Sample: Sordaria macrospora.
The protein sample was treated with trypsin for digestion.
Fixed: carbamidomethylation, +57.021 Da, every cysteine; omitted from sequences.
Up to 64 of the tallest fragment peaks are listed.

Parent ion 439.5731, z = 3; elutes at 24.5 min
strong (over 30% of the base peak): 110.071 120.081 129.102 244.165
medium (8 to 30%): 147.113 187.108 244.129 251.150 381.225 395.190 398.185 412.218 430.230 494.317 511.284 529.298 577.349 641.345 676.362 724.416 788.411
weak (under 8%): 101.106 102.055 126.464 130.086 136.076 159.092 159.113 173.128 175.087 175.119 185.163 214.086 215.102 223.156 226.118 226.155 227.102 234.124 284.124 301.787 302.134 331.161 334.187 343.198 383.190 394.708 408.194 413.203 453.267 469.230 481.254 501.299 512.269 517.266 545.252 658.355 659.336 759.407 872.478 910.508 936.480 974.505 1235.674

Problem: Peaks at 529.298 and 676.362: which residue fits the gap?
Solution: gap=147.064; residue=phenylalanine (F); residue mass=147.068

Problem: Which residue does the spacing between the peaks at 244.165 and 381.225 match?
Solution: Peak-to-peak difference 137.060; matches histidine (H), residue mass 137.059.

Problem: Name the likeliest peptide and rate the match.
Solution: KDVSVFM(+15.99)LHPK
Chance of being right: 99%

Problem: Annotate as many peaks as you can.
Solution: a1 = 101.106 | imm(H) = 110.071 | imm(F) = 120.081 | y1-H2O = 129.102 | y1-NH3 = 130.086 | y1 = 147.113 | internal VS-CO = 159.113 | internal VS = 187.108 | internal DV = 215.102 | internal LH-CO = 223.156 | b2-H2O = 226.118 | y2-H2O = 226.155 | b2-NH3 = 227.102 | b2 = 244.129 | y2 = 244.165 | internal LH = 251.150 | internal DVS-H2O = 284.124 | internal DVS = 302.134 | b3 = 343.198 | y3 = 381.225 | y6++ = 394.708 | internal M(+15.99)LH = 398.185 | internal FM(+15.99)L = 408.194 | b4-H2O = 412.218 | b4-NH3 = 413.203 | b4 = 430.230 | b5-H2O = 511.284 | b5-NH3 = 512.269 | b5 = 529.298 | internal FM(+15.99)LH = 545.252 | y5-CH4SO = 577.349 | y5 = 641.345 | b6-H2O = 658.355 | b6-NH3 = 659.336 | b6 = 676.362 | y6-CH4SO = 724.416 | b7-CH4SO = 759.407 | y6 = 788.411 | y8-CH4SO = 910.508 | b8 = 936.480 | y8 = 974.505

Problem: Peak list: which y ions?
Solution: y1, y2, y3, y5, y6 and y8.

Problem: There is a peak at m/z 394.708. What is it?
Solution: The ion y6++ accounts for m/z 394.708: the last 6 residues (FMLHPK), charge 2+.

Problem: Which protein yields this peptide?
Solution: Threonine synthase (SMACR_08873, A0A8S8ZFR0), residues 185 to 195.